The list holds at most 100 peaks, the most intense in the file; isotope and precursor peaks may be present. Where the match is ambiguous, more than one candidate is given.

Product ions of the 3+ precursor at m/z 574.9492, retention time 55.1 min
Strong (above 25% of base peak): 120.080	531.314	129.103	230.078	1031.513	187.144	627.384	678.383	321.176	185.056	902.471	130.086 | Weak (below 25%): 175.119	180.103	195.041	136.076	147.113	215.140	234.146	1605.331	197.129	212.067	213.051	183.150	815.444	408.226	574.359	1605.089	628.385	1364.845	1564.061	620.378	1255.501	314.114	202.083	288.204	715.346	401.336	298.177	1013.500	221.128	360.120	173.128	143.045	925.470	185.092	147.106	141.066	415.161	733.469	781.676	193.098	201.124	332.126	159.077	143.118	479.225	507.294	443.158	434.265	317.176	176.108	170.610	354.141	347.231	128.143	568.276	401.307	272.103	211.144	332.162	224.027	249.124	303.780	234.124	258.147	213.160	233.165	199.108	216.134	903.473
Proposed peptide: DNFTTIESHFPISSK
Chance of being right: 0.99
Modifications: none
Chemical formula: C77H115N19O26
Precursor error: -0.2 ppm
Explained intensity: 64%
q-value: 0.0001
From protein: Putative dynactin subunit (A0A3Q0KGS9)
Measured neutral mass: 1721.826 Da
Marked peaks:
ion	m/z
Imm-F	120.080
y1-H2O	129.103
y1-NH3	130.086
y1	147.113
internal IS-CO	173.128
internal PI-CO	183.150
internal TI-CO	187.144
internal TI-H2O	197.129
internal IS	201.124
a2	202.083
internal PI	211.144
b2-H2O	212.067
b2-NH3	213.051
internal TI	215.140
y2-H2O	216.134
internal FT-CO	221.128
b2	230.078
y2	234.146
internal FT	249.124
internal PIS	298.177
y3	321.176
internal ESH	354.141
b3-NH3	360.120
y7^2	408.226
y4	434.265
y5	531.314
y6	678.383
y7	815.444
y8	902.471
y8 isotope	903.473
y9-H2O	1013.500
y9	1031.513

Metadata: This sample is of Schistosoma mansoni origin. Sample details: material: esophageal fragment; time: adult, 45 days after mouse infection. Digestion enzyme: trypsin.